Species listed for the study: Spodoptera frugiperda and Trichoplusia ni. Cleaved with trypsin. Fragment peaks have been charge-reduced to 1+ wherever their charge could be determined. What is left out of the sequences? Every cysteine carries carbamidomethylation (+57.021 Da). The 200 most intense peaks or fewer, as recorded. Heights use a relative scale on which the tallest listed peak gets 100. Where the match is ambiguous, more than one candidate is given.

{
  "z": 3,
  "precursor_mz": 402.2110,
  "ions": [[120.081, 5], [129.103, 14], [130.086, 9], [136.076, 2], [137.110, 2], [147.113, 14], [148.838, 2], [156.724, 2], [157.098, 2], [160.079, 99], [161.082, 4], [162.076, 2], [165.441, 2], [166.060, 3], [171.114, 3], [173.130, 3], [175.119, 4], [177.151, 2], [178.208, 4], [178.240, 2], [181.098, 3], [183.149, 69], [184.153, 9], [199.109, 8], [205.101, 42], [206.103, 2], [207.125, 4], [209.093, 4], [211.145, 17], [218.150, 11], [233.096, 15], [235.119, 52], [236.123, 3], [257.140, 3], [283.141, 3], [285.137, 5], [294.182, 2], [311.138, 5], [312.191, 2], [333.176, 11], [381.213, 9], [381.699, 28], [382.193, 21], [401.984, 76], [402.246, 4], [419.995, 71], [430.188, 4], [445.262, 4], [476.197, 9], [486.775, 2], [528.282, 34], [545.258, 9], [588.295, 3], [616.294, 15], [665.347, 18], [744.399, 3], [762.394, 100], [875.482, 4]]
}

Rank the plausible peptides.
MTPLPHFYAK - near certain, 99%

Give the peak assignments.
120.081 imm F
129.103 y1-H2O
130.086 y1-NH3
136.076 imm Y
147.113 y1
205.101 a2
206.103 a2 13C
218.150 y2
233.096 b2
294.182 int. TPL-H2O
312.191 int. TPL
333.176 y5²⁺
381.213 y3
381.699 y6²⁺
528.282 y4
665.347 y5
762.394 y6
875.482 y7